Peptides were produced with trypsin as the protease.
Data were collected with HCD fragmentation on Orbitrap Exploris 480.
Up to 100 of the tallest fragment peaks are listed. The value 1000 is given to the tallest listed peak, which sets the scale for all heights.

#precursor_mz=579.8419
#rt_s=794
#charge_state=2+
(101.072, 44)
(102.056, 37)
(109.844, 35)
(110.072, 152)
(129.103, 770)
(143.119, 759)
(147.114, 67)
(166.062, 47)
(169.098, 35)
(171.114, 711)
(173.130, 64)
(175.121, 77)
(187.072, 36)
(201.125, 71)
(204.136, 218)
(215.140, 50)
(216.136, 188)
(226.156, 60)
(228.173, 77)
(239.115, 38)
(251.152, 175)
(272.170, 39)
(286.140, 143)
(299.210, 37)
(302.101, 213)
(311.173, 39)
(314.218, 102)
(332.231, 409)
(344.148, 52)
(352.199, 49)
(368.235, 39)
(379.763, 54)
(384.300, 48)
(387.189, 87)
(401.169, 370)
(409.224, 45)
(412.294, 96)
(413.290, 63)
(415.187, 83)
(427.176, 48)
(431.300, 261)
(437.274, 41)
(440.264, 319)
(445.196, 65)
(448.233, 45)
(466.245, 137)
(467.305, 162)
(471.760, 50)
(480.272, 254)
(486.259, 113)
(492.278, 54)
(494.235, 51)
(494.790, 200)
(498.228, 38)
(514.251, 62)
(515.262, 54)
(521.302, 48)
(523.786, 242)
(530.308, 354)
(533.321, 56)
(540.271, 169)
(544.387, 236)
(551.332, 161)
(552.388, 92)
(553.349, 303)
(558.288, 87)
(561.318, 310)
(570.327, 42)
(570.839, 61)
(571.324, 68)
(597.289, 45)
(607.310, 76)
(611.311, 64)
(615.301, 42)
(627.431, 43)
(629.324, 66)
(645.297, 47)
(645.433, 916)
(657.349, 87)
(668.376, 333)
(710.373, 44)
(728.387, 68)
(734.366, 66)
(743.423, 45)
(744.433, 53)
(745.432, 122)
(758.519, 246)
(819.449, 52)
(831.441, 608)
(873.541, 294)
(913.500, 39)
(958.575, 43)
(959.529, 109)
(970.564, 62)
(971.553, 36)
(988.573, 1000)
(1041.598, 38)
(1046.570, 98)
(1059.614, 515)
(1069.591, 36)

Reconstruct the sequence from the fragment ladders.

The precursor has m/z 579.8419 and charge 2+, which gives a neutral mass of 1157.669 Da.

We read the y series from the C-terminus, starting from water plus a proton (19.018):
y1 147.114: +128.096 = K
y2 204.136: +57.022 = G
y3 332.231: +128.095 = K
y4 431.300: +99.069 = V
y5 544.387: +113.087 = L/I
y6 645.433: +101.046 = T
y7 758.519: +113.086 = L/I
y8 873.541: +115.022 = D
y9 988.573: +115.032 = D
y10 1059.614: +71.041 = A
Between the last y ion and the whole peptide (MH+): 99.06 = V

We read the b series from the N-terminus, starting from a proton (1.007):
b2 171.114: +170.107 = a gap consistent with A + V, or G + L/I
b3 286.140: +115.026 = D
b4 401.169: +115.029 = D
b5 514.251: +113.082 = L/I
b6 615.301: +101.050 = T
b7 728.387: +113.086 = L/I

It matches VADDITLVKGK, which is 1157.666 Da by calculation. Telling L from I takes more than these masses.

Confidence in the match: confident
Identified fragments: 147.11: y1; 204.14: y2; 332.23: y3; 431.30: y4; 544.39: y5; 645.43: y6; 758.52: y7; 379.76: y7 2+; 873.54: y8; 437.27: y8 2+; 988.57: y9; 494.79: y9 2+; 1059.61: y10; 530.31: y10 2+; 171.11: b2; 286.14: b3; 401.17: b4; 514.25: b5; 615.30: b6; 728.39: b7; 129.10: y1-H2O; 413.29: y4-H2O; 314.22: y6-H2O 2+; 970.56: y9-H2O; 971.55: y9-NH3; 1041.60: y10-H2O; 521.30: y10-H2O 2+; 597.29: b6-H2O; 710.37: b7-H2O; 143.12: a2; 486.26: a5; 570.84: precursor-H2O 2+; 571.32: precursor-NH3 2+; 187.07: int(AD); 215.14: int(IT); 228.17: int(VK); 302.10: int(ADD); 344.15: int(DDI); 415.19: int(ADDI); 445.20: int(DDIT)
Probable co-eluting peptide: ISKYDLPAPR, charge 2, m/z 580.33; its peaks: 175.12: y1; 201.13: b2; 440.26: y4; 553.35: y5; 607.31: b5; 668.38: y6; 831.44: y7; 1046.57: y9